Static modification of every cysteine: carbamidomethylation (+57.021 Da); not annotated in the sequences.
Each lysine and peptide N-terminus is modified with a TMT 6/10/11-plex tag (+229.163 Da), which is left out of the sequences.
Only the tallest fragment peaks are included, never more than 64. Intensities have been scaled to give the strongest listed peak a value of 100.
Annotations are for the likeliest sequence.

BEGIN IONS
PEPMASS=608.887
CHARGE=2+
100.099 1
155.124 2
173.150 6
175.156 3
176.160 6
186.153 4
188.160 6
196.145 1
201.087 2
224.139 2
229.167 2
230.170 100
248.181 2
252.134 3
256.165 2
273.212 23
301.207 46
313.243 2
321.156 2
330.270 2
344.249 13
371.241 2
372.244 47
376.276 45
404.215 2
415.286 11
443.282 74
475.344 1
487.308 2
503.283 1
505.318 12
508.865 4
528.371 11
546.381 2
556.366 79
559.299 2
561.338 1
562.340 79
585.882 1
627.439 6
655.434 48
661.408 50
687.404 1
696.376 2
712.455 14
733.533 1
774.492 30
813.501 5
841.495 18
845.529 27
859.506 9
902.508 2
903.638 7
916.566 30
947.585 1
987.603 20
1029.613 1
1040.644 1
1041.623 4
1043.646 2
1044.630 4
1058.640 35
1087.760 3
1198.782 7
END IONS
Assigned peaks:
230.170 → cleaved tag
256.165 → internal-AAL
273.212 → a1
301.207 → b1
344.249 → a2
372.244 → b2
376.276 → y1
415.286 → a3
443.282 → b3
487.308 → y2-H2O
505.318 → y2
528.371 → a4
556.366 → b4
562.340 → y3
627.439 → a5
655.434 → b5
661.408 → y4
712.455 → b6
774.492 → y5
813.501 → a7
841.495 → b7
845.529 → y6
916.566 → y7
Best match: AAALVGEK [99%]
Matched intensity: 83%
Measured neutral mass: 1215.759 Da

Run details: The sample under study is from Staphylococcus aureus. Experimental condition: tmt mix: ticagrelor doses and temperatures (2D thermal proteome profiling). Peptides were produced with trypsin as the protease. The instrument in this experiment was Q Exactive.